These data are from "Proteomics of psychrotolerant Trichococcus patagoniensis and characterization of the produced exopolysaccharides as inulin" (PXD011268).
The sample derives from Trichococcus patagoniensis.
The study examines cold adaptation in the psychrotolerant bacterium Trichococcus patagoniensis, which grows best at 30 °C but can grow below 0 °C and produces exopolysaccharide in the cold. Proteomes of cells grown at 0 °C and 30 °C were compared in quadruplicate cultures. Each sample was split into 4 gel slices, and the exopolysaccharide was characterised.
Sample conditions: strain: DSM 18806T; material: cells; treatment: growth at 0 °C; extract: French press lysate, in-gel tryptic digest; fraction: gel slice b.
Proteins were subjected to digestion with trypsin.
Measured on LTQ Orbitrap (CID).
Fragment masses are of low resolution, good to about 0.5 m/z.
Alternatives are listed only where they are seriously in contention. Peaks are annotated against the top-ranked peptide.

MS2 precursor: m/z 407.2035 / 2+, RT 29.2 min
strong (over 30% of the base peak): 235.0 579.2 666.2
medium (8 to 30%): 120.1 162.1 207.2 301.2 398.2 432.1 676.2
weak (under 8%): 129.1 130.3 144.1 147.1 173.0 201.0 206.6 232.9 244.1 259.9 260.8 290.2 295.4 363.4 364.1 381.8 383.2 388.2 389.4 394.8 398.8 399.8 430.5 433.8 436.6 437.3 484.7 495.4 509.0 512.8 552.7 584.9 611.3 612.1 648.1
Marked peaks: 147.1 is y1 +K, 301.2 is y3 +GP, 432.1 is y4 +M, 579.2 is y5 +F, 666.2 is y6 +S, 235.0 is b2 +FS, 648.1 is y6-H2O, 364.1 is b3-H2O, 207.2 is a2, 398.2 is precursor-H2O++
Candidates:
  FSFMGPK [99%]
Modifications: none | Molecular formula: C39H56N8O9S | Cleavages seen: 5 of 6 | Source protein: CvpA family protein (C8U37_10541, A0A2T5IMU3) | Location: 250-256 | Organism: Trichococcus patagoniensis | Precursor neutral mass: 812.392 Da | Residues whose order the peaks leave open: G5-P6